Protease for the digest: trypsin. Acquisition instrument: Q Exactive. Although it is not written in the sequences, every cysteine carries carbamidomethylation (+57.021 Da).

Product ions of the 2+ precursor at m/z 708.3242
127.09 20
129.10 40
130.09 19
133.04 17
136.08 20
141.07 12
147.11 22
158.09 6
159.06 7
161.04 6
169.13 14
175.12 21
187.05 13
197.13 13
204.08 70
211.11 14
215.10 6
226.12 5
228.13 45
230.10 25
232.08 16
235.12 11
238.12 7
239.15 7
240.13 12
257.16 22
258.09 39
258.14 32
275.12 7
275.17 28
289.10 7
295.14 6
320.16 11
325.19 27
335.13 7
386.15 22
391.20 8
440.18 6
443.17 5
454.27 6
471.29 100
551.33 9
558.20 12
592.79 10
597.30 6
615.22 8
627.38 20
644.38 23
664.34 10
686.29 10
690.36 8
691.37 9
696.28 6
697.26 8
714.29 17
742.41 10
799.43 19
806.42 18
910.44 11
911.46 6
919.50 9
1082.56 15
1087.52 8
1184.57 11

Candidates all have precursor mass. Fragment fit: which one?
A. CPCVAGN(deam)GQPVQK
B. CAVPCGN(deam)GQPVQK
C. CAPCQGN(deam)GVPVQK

CAPCQGN(deam)GVPVQK, option C. Matching the b and y ions to the spectrum gives 4 for A, 6 for B and 10 for C.

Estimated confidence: 99%
Fragment annotation: 129.10 y_1-H2O | 130.09 y_1-NH3 | 133.04 a_1 | 147.11 y_1 | 204.08 a_2 | 232.08 b_2 | 257.16 y_2-H2O | 258.14 y_2-NH3 | 275.17 y_2 | 325.19 int(PVQ) | 386.15 int(PCQ) | 443.17 int(PCQG) | 454.27 y_4-NH3 | 471.29 y_4 | 558.20 int(PCQGN(deam)) | 592.79 y_11++ | 615.22 int(PCQGN(deam)G) | 627.38 y_6 | 742.41 y_7 | 799.43 y_8 | 1087.52 y_10 | 1184.57 y_11